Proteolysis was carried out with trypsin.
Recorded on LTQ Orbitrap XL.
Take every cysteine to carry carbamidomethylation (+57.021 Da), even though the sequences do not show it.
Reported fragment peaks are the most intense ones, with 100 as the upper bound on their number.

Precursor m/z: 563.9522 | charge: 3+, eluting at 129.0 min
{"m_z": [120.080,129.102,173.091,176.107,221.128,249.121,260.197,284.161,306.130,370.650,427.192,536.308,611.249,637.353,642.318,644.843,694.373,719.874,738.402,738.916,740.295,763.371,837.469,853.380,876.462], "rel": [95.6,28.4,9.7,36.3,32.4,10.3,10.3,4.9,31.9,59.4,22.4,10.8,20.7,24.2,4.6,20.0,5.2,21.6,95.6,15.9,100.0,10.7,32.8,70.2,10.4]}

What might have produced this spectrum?
RHDSDELVTTFELK
ID confidence: 0.99
Next best: none

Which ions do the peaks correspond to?
b6 740.295 | y6 738.402 | immonium F 120.080 | b7 853.380 | b6++ 370.650 | y7 837.469 | TF-CO internal 221.128 | b5++ 306.130 | y1-H2O 129.102 | y5 637.353 | b7++ 427.192 | b5 611.249 | y4 536.308 | b13-H2O++ 763.371 | y2 260.197 | TF internal 249.121

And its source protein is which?
Aconitate hydratase B (acnB, Q88KF1), residues 318 to 331.